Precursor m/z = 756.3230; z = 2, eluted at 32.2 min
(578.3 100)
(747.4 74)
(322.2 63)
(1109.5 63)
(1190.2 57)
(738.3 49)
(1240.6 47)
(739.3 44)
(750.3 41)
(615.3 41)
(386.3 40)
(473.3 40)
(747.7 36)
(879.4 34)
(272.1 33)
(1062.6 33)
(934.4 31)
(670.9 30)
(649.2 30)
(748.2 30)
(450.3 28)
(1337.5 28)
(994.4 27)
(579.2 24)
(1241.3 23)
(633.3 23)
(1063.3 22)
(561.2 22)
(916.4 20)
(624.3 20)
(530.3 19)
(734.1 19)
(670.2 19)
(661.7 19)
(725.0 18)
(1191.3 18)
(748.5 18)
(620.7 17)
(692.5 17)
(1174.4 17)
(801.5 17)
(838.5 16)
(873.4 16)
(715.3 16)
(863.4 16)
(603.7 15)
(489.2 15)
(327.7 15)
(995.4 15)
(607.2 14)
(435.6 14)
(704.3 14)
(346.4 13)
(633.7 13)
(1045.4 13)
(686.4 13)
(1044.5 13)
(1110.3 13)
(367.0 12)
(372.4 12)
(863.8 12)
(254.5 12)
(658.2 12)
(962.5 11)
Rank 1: TAVMDDETAQQM[Oxidation]R
Chance of being right: 0.99
Modified residues: oxidation on M12
Elemental formula: C58H98N18O25S2
Theoretical neutral mass: 1510.6392 Da
Intensity explained: 52%
Cleavages seen: 11 of 12
Residues whose order the peaks leave open: T1-A2
Fragment assignments: {"578.3": "y4", "747.4": "parent-H2O++", "322.2": "y2", "1109.5": "y9", "1240.6": "y10", "750.3": "y6", "615.3": "b6-H2O", "879.4": "y7", "272.1": "b3", "1062.6": "b10", "934.4": "b9", "649.2": "y5", "450.3": "y3", "1337.5": "b12", "994.4": "y8", "579.2": "y4 13C", "633.3": "b6", "561.2": "y4-NH3", "916.4": "b9-H2O", "670.2": "y11++", "620.7": "y10++", "863.4": "b8", "995.4": "y8 13C", "1045.4": "b10-NH3", "1044.5": "b10-H2O", "1110.3": "y9 13C"}

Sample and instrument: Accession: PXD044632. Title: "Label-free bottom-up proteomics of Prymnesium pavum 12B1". Sample: Prymnesium parvum. Sample conditions: strain: 12B1; material: lyophilized cell pellet; extract: tryptic peptides (urea/SDS lysate). Proteolysis was carried out with trypsin. Spectra were recorded on Orbitrap Fusion using CID fragmentation. MS2 resolution: low (0.5 m/z tolerance).